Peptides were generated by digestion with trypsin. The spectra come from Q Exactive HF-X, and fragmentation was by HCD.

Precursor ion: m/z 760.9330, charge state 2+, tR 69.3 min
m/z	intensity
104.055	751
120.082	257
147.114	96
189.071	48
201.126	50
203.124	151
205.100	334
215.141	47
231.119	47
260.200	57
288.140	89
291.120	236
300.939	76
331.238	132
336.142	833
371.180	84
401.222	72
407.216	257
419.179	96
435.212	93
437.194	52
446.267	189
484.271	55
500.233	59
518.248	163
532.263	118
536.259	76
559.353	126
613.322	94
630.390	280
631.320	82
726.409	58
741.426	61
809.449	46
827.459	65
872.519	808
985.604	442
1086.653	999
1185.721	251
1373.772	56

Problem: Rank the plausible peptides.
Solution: FGMVTILEALDALK (very strong, 99%)

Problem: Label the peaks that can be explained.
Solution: imm(M) = 104.055, imm(F) = 120.082, y1 = 147.114, internal GM = 189.071, internal VT = 201.126, internal MV-CO = 203.124, b2 = 205.100, internal TI = 215.141, internal MV = 231.119, y2 = 260.200, internal GMV = 288.140, y3 = 331.238, b3 = 336.142, a4 = 407.216, b4 = 435.212, y4 = 446.267, b5-H2O = 518.248, b5 = 536.259, y5 = 559.353, y6 = 630.390, y7-H2O = 741.426, y8 = 872.519, y9 = 985.604, y10 = 1086.653, y11 = 1185.721

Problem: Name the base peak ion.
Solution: The m/z 1086.653 peak is y10, meaning the last 10 residues (TILEALDALK), charge 1+.

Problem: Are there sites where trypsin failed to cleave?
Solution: It has none.